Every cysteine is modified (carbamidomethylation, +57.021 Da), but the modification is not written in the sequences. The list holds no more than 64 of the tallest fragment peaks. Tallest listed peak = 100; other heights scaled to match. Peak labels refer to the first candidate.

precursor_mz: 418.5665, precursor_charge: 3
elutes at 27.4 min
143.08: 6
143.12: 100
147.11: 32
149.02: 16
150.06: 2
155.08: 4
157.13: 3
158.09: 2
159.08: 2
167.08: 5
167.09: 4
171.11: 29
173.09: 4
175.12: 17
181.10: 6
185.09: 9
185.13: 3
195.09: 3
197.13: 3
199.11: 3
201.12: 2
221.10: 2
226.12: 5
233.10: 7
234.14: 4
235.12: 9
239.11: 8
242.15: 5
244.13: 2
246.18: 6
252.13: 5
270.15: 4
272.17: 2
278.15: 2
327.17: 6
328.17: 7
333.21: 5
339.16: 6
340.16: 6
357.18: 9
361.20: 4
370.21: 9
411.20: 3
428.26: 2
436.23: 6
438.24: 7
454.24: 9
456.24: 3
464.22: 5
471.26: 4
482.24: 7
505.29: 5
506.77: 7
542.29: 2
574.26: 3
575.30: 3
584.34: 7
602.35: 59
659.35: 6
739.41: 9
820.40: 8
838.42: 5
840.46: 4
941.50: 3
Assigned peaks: 147.11 -> y1 | 246.18 -> y2 | 333.21 -> y3 | 505.29 -> y5 | 602.35 -> y6 | 739.41 -> y7 | 370.21 -> y7++ | 840.46 -> y8 | 941.50 -> y9 | 471.26 -> y9++ | 506.77 -> y10++ | 542.29 -> y11++ | 171.11 -> b2 | 242.15 -> b3 | 584.34 -> y6-H2O | 361.20 -> y7-H2O++ | 143.12 -> a2 | 143.08 -> internal AA | 155.08 -> internal AT-H2O | 157.13 -> internal LA-CO | 159.08 -> internal AS | 173.09 -> internal AT | 181.10 -> internal PT-H2O | 185.13 -> internal LA | 199.11 -> internal PT | 221.10 -> internal TH-H2O | 226.12 -> internal AAT-H2O | 235.12 -> internal HP | 239.11 -> internal TH | 244.13 -> internal AAT | 252.13 -> internal PTA-H2O | 270.15 -> internal PTA | 340.16 -> internal TTH | 357.18 -> internal PTAS | 411.20 -> internal ATTH | 456.24 -> internal PTASV
Top candidate: GLAATTHPTASVK, 99%
Elemental formula: C54H92N16O18
Mass error: +0.1 ppm
Share of listed intensity explained: 70%
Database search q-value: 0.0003

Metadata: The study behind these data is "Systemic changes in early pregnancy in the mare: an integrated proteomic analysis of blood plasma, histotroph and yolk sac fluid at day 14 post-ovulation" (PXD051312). The biological source of the sample is Equus caballus. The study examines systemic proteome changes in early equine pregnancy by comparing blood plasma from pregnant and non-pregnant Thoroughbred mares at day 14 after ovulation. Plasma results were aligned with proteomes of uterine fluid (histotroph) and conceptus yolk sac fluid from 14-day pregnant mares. Protease for the digest: trypsin. Precursors were fragmented using HCD.